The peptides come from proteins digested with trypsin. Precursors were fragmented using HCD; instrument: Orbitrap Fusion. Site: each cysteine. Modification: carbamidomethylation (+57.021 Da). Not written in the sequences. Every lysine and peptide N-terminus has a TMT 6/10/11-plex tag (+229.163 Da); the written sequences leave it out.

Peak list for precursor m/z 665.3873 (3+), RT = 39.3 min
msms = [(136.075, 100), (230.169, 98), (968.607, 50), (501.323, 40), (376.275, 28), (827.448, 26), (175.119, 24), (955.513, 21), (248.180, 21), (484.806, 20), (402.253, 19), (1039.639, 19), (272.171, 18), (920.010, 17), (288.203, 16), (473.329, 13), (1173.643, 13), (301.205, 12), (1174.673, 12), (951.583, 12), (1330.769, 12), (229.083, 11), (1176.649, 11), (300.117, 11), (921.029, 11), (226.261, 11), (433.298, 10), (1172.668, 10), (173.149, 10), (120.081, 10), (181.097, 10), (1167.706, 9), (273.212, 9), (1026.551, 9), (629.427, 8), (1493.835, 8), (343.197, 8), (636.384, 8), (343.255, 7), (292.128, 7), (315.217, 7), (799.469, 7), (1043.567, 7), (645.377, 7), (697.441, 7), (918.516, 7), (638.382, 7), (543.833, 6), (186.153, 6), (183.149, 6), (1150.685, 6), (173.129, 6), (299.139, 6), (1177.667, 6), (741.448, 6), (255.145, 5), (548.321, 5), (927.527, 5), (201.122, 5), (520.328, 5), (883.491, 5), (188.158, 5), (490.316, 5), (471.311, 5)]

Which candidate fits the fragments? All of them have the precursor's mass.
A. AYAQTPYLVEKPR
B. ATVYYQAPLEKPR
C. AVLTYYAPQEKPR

B
Matched b and y ions per candidate: 5 for A, 17 for B and 5 for C.

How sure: 99%
Peaks accounted for: y1 (175.119), y2 (272.171), y3 (629.427), y3 2+ (315.217), y6 (968.607), y6 2+ (484.806), y7 (1039.639), y7 2+ (520.328), y8 (1167.706), y9 (1330.769), y10 (1493.835), b1 (301.205), b2 (402.253), b3 (501.323), b5 (827.448), b6 (955.513), b7 (1026.551), y2-NH3 (255.145), y4-NH3 (741.448), y6-NH3 (951.583), y8-NH3 (1150.685), a1 (273.212), a3 (473.329), internal-TV-CO (173.129), internal-TV (201.122), internal-YQ (292.128), internal-PLEK (697.441), imm Y (136.075), cleaved tag (230.169)